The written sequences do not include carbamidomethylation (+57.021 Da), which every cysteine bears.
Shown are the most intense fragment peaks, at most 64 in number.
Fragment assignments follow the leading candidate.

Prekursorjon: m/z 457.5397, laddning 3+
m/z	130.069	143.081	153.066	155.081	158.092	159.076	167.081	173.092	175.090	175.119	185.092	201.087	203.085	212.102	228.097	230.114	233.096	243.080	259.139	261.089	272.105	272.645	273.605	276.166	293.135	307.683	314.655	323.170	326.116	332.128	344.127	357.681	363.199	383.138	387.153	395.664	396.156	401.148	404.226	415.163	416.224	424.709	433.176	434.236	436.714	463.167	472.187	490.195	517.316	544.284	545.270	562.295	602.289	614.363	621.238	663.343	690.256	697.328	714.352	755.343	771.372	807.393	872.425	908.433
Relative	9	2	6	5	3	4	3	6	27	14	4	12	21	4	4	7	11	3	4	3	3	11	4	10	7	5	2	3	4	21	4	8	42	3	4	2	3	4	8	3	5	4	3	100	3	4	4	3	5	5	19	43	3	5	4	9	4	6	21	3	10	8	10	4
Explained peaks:
y1: 175.12
y2: 276.17
y3: 363.20
y4: 434.24
y5: 562.30
y6: 663.34
y8: 807.39
b2: 203.09
b3: 332.13
b4: 463.17
b6: 621.24
y1-NH3: 158.09
y2-NH3: 259.14
y4-H2O: 416.22
y5-H2O: 544.28
y5-NH3: 545.27
y5-H2O++: 272.65
y6-H2O++: 323.17
b7-H2O: 690.26
a2: 175.09
TG internal: 159.08
AE-CO internal: 173.09
AE internal: 201.09
TQ-H2O internal: 212.10
TQ internal: 230.11
MT internal: 233.10
EM-H2O internal: 243.08
EM internal: 261.09
AEMT internal: 433.18
Candidate peptides:
1. MAEMTGSTQASTR (confidence 99%)
Modified residues: none
Theoretical neutral mass: 1369.5966 Da
Precursor error: +0.5 ppm
Bond coverage: 11 of 12
From protein: Fanconi anemia group M protein (FANCM, Q8IYD8)
Position in protein: 165-177
Protein's organism: Homo sapiens
Precursor neutral mass: 1369.597 Da

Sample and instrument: Derived from Homo sapiens. Note that fragmentation was by HCD.